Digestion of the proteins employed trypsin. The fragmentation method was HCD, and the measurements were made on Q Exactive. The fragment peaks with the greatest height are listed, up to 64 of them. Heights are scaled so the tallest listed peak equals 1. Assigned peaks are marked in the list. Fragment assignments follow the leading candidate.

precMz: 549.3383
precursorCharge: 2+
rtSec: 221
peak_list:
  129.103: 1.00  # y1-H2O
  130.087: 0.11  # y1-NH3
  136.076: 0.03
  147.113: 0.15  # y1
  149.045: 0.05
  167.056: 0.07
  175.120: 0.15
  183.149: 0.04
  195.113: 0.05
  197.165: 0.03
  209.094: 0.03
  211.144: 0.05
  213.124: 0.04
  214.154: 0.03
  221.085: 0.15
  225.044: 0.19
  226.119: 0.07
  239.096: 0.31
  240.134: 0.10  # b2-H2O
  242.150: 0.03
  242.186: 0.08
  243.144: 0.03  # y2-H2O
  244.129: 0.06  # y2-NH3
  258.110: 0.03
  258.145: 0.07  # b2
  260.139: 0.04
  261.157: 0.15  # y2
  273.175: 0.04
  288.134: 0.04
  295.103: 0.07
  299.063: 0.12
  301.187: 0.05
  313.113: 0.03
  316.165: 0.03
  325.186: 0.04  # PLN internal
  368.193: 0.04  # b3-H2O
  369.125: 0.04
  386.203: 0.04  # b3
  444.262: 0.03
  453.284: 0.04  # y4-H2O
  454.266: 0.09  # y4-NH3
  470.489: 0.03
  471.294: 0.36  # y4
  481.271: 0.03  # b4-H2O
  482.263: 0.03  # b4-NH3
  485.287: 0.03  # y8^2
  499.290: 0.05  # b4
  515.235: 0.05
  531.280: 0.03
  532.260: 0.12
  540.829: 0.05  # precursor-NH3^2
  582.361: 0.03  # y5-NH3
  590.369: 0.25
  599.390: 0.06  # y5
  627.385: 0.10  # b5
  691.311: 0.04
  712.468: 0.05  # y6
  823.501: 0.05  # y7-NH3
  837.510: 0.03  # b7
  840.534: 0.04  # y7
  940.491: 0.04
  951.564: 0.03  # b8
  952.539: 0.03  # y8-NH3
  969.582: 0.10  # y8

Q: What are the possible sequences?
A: KEQIKPLNK
Certainty: near certain, 99%
Alternatives: none

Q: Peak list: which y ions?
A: y1, y2, y4, y5, y6, y7 and y8.

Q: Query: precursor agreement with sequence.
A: The calculated value is m/z 549.3375, and the resulting error is +1.5 ppm.

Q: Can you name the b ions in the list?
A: b2, b3, b4, b5, b7 and b8.

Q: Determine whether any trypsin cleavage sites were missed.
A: Number missed: 1, directly after K1.